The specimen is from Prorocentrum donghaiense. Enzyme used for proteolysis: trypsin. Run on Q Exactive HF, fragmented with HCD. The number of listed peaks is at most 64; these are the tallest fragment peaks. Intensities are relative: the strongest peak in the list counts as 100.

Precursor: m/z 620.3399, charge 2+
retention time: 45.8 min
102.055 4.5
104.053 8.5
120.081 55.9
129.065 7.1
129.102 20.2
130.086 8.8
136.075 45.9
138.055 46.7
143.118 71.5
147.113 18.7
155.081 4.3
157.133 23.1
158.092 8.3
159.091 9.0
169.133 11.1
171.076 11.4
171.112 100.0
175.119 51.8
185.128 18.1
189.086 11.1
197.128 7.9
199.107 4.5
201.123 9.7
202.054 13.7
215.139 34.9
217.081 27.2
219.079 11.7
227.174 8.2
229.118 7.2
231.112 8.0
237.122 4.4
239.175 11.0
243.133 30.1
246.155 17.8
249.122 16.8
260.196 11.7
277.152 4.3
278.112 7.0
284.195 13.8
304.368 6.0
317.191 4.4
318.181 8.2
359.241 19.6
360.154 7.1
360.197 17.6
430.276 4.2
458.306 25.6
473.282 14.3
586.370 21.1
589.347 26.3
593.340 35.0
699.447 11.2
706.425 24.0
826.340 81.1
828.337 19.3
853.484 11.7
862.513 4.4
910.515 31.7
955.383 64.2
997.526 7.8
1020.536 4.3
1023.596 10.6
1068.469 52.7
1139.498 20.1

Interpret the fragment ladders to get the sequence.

The uncharged mass of the precursor at m/z 620.3399 (2+) is 1238.665 Da.

Reading from the C-terminal end, the y series starts at water plus a proton (19.018):
y1 175.119: +156.101 = R
y2 246.155: +71.036 = A
y3 317.191: +71.036 = A
y4 430.276: +113.085 = L/I
y5 593.340: +163.064 = Y
y6 706.425: +113.085 = L/I
y7 853.484: +147.059 = F
y8 910.515: +57.031 = G
y9 1023.596: +113.081 = L/I
Intact peptide (MH+) less the final y ion: 216.08 = possibly C + L/I, or D + T, or E + S (order not shown)

These singly charged ions give only part of the sequence: [gap 216.08]LGFLYLAAR. L = Leu or Ile.

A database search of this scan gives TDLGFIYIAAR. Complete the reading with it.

TD accounts for the 216.08 gap (calc. 216.075).
Total: 1238.666 Da calculated, 1238.665 Da from the precursor.

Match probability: 0.99
Fragment matches: imm F (120.081) | y1 (175.119) | imm Y (136.075) | y5 (593.340) | y8 (910.515) | b2 (217.081) | y6 (706.425) | y2 (246.155) | y7 (853.484) | a2 (189.086) | y9 (1023.596) | y1-NH3 (158.092) | internal LGF (318.181) | y3 (317.191) | y4 (430.276)